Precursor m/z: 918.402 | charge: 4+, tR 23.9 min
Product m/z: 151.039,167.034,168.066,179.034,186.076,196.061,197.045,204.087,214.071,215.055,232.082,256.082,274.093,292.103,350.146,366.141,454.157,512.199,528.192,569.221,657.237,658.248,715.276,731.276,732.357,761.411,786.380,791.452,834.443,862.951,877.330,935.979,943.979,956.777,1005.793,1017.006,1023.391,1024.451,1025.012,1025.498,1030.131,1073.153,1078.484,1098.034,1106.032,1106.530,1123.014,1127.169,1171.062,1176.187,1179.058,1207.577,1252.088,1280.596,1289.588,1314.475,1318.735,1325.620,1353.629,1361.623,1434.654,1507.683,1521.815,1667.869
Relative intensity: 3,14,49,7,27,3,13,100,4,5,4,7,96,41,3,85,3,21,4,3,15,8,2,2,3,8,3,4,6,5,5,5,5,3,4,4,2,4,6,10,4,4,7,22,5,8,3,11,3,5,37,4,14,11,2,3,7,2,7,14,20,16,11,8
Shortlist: unknown
Precursor neutral mass: 3669.579 Da

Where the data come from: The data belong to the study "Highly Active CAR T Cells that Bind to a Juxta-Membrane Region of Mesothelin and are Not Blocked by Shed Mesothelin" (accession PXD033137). Taxon: Homo sapiens. Recorded for this sample: extract: anti-MSLN affinity-purified shed MSLN, trypsin digest; fraction: fraction 3. The protein sample was treated with trypsin for digestion. Tandem mass spectra were obtained on Orbitrap Fusion.